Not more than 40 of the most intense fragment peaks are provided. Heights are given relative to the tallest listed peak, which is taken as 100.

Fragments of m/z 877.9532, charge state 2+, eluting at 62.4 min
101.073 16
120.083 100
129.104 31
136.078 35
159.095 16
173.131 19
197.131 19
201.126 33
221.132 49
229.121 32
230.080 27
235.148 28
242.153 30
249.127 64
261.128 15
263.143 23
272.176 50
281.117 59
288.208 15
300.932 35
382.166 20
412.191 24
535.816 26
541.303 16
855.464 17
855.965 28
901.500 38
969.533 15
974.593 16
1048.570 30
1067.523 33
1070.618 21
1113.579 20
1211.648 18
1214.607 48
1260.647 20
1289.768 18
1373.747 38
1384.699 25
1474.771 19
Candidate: AAVEGLFGRPDFITFD
P(correct): 99%
Mods: none | Error: +13.8 ppm | Matched intensity: 39% | Bonds covered: 9 of 15 | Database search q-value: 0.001
Matched peaks: 281.117 -> y2, 382.166 -> y3, 1067.523 -> y9, 1214.607 -> y10, 1384.699 -> y12, 242.153 -> b3, 541.303 -> b6, 901.500 -> b9, 1113.579 -> b11, 1260.647 -> b12, 1373.747 -> b13, 1474.771 -> b14, 120.083 -> Imm-F

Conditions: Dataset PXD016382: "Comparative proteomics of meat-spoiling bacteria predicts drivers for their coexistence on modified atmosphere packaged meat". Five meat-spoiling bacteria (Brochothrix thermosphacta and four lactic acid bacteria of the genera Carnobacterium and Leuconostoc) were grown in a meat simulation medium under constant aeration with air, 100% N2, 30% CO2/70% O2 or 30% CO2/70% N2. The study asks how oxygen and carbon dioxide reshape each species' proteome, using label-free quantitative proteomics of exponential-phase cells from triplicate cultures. Recorded for this sample: material: bacterial cells; medium: meat simulation medium; time: exponential growth phase. Enzyme: trypsin. Spectra from Q Exactive HF-X, fragmentation method HCD.